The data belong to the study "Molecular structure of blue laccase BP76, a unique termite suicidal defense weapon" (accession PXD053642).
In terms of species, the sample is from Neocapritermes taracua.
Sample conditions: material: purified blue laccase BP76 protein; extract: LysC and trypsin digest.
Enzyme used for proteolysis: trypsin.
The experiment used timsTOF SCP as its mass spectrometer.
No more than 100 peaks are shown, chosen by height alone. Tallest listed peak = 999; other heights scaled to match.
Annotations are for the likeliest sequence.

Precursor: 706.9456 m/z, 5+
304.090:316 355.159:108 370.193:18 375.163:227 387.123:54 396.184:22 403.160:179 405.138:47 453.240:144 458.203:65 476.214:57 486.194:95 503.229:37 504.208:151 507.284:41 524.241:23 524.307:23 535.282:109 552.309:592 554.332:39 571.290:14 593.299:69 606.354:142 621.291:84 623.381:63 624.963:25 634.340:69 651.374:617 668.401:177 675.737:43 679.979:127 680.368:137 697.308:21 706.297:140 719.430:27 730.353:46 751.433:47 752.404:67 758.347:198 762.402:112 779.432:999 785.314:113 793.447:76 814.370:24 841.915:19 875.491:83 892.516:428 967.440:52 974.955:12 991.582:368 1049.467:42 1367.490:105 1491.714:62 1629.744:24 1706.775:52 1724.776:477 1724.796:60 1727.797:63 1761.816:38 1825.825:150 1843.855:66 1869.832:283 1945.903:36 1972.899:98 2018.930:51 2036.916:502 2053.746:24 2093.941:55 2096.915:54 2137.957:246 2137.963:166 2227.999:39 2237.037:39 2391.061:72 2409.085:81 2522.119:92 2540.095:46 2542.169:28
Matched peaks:
304.090 MGD internal
403.160 VMGD internal
453.240 PLGAN internal
503.229 DLHH internal
535.282 b6-NH3
552.309 b6
621.291 PASDLH internal
623.381 a7
651.374 b7
751.433 a8
762.402 b8-NH3
779.432 b8
785.314 y6
875.491 b9-NH3
892.516 b9
991.582 b10
2036.916 y17
2137.963 y18
2237.037 y19
2391.061 y21-H2O
2409.085 y21
2522.119 y22-H2O
2540.095 y22
Suggested sequence: VPLGANVQIVMGDVTPASDLHHPFHLHGYDFF
Estimated probability: 90%
Modifications: none; Elemental formula: C164H236N42O44S; Precursor mass error: -9.2 ppm; Matched intensity: 54%; Bonds covered: 10 of 31; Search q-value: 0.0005; Observed mass: 3529.692 Da; Termini: one end was not made by the enzyme